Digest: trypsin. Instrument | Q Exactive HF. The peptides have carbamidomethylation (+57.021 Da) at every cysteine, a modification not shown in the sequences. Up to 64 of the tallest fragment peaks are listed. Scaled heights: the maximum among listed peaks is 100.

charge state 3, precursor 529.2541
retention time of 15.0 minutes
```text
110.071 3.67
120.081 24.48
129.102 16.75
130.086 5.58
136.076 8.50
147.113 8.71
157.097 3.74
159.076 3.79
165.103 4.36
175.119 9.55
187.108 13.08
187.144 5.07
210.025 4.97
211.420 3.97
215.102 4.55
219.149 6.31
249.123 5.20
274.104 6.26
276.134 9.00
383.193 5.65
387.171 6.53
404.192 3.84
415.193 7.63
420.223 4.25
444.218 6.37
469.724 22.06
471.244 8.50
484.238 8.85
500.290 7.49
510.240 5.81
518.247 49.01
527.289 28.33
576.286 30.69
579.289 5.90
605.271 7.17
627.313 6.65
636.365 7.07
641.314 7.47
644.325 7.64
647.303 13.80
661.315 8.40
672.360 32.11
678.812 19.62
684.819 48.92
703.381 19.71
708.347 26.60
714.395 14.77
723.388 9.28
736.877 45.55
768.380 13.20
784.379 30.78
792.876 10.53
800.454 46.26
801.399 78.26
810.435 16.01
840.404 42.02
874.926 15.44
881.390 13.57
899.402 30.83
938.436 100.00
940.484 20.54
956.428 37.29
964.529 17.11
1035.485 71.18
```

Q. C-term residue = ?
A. Lysine, symbol K.

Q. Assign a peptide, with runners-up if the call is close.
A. FQQFPPGHYYSSK, probability 99%

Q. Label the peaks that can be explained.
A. 147.11: y1 +K | 484.24: y4 +YSS | 647.30: y5 +Y | 938.44: y8 +PGH | 469.72: y8++ | 1035.49: y9 +P | 518.25: y9++ | 276.13: b2 +FQ | 404.19: b3 +Q | 129.10: y1-H2O | 130.09: y1-NH3 | 784.38: b7-H2O | 110.07: imm(H) | 120.08: imm(F) | 136.08: imm(Y)

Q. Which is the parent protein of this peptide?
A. Glutamine amidotransferase type-2 domain-containing protein (PPAR00522_LOCUS8128, A0A7S0UXR1, Polytomella parva), residues 175 to 187.

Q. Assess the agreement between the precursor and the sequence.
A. Calculation gives m/z 529.2527, hence an error of +2.7 ppm.